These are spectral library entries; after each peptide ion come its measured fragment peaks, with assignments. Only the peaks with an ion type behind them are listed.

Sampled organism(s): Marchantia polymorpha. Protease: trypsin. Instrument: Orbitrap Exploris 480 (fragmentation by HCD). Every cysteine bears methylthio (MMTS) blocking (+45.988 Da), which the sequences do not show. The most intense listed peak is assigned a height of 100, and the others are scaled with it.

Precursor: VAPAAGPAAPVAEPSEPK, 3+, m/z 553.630
129.10|17(y1-H2O) 130.09|7(y1-NH3) 141.10|16(internal-AP-CO) 143.12|28(a2) 147.11|20(y1)
155.08|4(internal-GP) 167.08|4(internal-PS-H2O) 169.10|24(internal-AP) 169.13|71(internal-PV-CO) 171.11|24(b2)
173.09|4(internal-AE-CO) 185.09|5(internal-PS) 197.13|31(internal-PV) 199.07|4(internal-SE-H2O) 201.09|6(internal-AE)
217.08|4(internal-SE) 226.12|16(internal-AGP) 226.15|11(y2-H2O) 227.10|4(internal-EP) 240.13|33(internal-APA)
244.16|76(y2) 268.16|19(b3) 279.15|14(y5(2+)) 296.12|15(internal-EPS-H2O) 297.15|35(internal-PAAG)
311.17|5(internal-APAA) 311.21|5(a4) 314.13|19(internal-EPS) 337.19|4(internal-PAAP) 339.20|7(b4)
355.20|11(y3-H2O) 373.21|6(y3) 394.21|12(internal-PAAGP) 397.21|15(internal-PVAE) 410.24|5(b5)
439.27|4(a6) 460.24|7(y4) 465.24|43(internal-PAAGPA) 467.26|25(b6) 477.25|34(y9(2+))
539.28|5(y5-H2O) 557.29|92(y5) 635.35|17(b8) 668.32|14(y6-H2O) 686.33|17(y6)
706.39|16(b9) 757.37|100(y7) 803.44|7(b10) 856.44|35(y8) 953.49|56(y9)
1024.53|5(y10)
Confidence: 0.99

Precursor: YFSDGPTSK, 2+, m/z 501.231
120.08|33(immonium F) 127.09|2(internal-GP-CO) 129.10|5(y1-H2O) 130.09|2(y1-NH3) 136.08|100(immonium Y)
147.11|3(y1) 155.08|2(internal-GP) 207.11|1(internal-FS-CO) 216.13|2(y2-H2O) 234.14|6(y2)
235.11|1(internal-FS) 238.12|2(internal-GPT-H2O) 256.13|2(internal-GPT) 260.09|1(internal-SDG) 283.14|39(a2)
311.14|5(b2) 335.19|1(y3) 343.16|1(internal-GPTS) 414.23|1(y4-H2O) 432.24|6(y4)
471.26|3(y5-H2O) 489.27|26(y5) 586.28|1(y6-H2O) 604.29|7(y6) 673.31|6(y7-H2O)
691.32|44(y7) 820.38|4(y8-H2O) 838.39|16(y8)
Confidence: 0.99

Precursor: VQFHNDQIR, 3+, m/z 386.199
120.08|26(immonium F) 158.09|12(y1-NH3) 175.12|35(y1) 211.11|7(b2-NH3) 228.13|9(b2)
252.11|5(internal-HN) 257.14|9(y4-H2O(2+)) 271.18|9(y2-NH3) 285.13|22(internal-FH) 288.20|12(y2)
358.14|5(internal-NDQ) 367.14|4(internal-HND) 380.19|4(parent-H2O(3+)) 383.19|8(y6-NH3(2+)) 391.70|85(y6(2+))
398.25|4(y3-H2O) 399.24|8(y3-NH3) 413.19|4(internal-QFH) 416.26|35(y3) 456.72|4(y7-NH3(2+))
465.23|10(y7(2+)) 495.19|4(internal-HNDQ) 520.26|14(y8-H2O(2+)) 520.75|35(y8-NH3(2+)) 531.29|21(y4)
628.30|11(y5-NH3) 645.33|100(y5) 765.36|6(y6-NH3) 782.39|39(y6)
Confidence: 0.99

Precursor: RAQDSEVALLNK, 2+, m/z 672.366
129.10|59(y1-H2O) 130.09|17(y1-NH3) 147.11|29(y1) 157.13|2(internal-AL-CO) 185.13|2(internal-AL)
199.18|3(internal-LL-CO) 227.17|3(internal-LL) 228.13|5(internal-LN) 228.15|1(b2) 243.14|6(y2-H2O)
244.13|23(y2-NH3) 261.16|62(y2) 284.20|1(internal-VAL) 335.15|3(b6-H2O(2+)) 341.22|1(internal-LLN)
344.16|4(b6(2+)) 356.20|2(b3) 357.21|6(y3-NH3) 374.24|23(y3) 385.18|1(b7-NH3(2+))
387.19|1(internal-SEVA) 393.69|16(b7(2+)) 420.20|1(b8-H2O(2+)) 420.70|2(b8-NH3(2+)) 429.21|22(b8(2+))
454.20|2(b4-NH3) 470.30|1(y4-NH3) 471.23|23(b4) 485.75|4(b9(2+)) 487.32|8(y4)
558.26|2(b5) 558.36|6(y5) 657.43|2(y6) 659.31|3(a6) 663.36|3(parent-H2O(2+))
663.85|19(parent-NH3(2+)) 670.28|3(b6-NH3) 687.30|40(b6) 758.38|7(a7) 769.35|2(b7-NH3)
786.37|34(b7) 829.41|14(a8) 839.40|1(b8-H2O) 840.38|4(b8-NH3) 857.41|99(b8)
873.50|4(y8) 942.50|39(a9) 952.48|1(b9-H2O) 953.47|5(b9-NH3) 970.49|100(b9)
1055.58|42(a10) 1066.55|3(b10-NH3) 1083.58|56(b10) 1169.62|6(y11-H2O) 1180.59|2(b11-NH3)
1197.62|21(b11)
Confidence: 0.99

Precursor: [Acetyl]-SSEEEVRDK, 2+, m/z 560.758
129.10|15(y1-H2O) 130.05|14(b1) 130.09|8(y1-NH3) 147.11|16(y1) 189.09|31(a2)
199.07|55(b2-H2O) 217.08|36(b2) 231.10|3(internal-EE-CO) 241.08|6(internal-EE-H2O) 244.13|3(y2-H2O)
259.09|10(internal-EE) 262.14|19(y2) 314.67|2(y5-H2O(2+)) 318.13|3(a3) 328.11|19(b3-H2O)
346.12|19(b3) 379.19|12(y6-H2O(2+)) 388.20|7(y6(2+)) 400.23|2(y3-H2O) 401.21|3(y3-NH3)
418.24|21(y3) 443.72|22(y7-H2O(2+)) 452.72|9(y7(2+)) 457.16|4(b4-H2O) 475.17|7(b4)
487.23|6(y8-H2O(2+)) 496.24|36(y8(2+)) 499.30|3(y4-H2O) 500.24|2(internal-EVRD) 500.28|3(y4-NH3)
514.26|3(internal-EEVR) 517.31|42(y4) 551.75|7(parent-H2O(2+)) 628.34|8(y5-H2O) 646.35|58(y5)
757.38|21(y6-H2O) 775.39|100(y6) 859.37|3(b7) 886.43|15(y7-H2O) 904.44|36(y7)
973.45|4(y8-H2O) 974.40|8(b8) 991.47|23(y8)
Confidence: 0.99

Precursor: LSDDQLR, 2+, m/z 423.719
158.09|3(y1-NH3) 173.13|21(a2) 175.07|1(internal-SD-CO) 175.12|15(y1) 183.11|2(b2-H2O)
185.06|2(internal-SD-H2O) 201.12|8(b2) 203.07|3(internal-SD) 244.09|2(internal-DQ) 271.18|4(y2-NH3)
288.20|4(y2) 298.14|1(b3-H2O) 318.09|2(internal-SDD) 359.12|3(internal-DDQ) 399.23|2(y3-NH3)
416.26|23(y3) 446.15|3(internal-SDDQ) 472.20|1(internal-DDQL) 514.26|1(y4-NH3) 531.29|26(y4)
559.24|1(b5) 629.29|2(y5-NH3) 646.31|44(y5) 715.33|7(y6-H2O) 716.32|4(y6-NH3)
733.35|100(y6)
Confidence: 0.99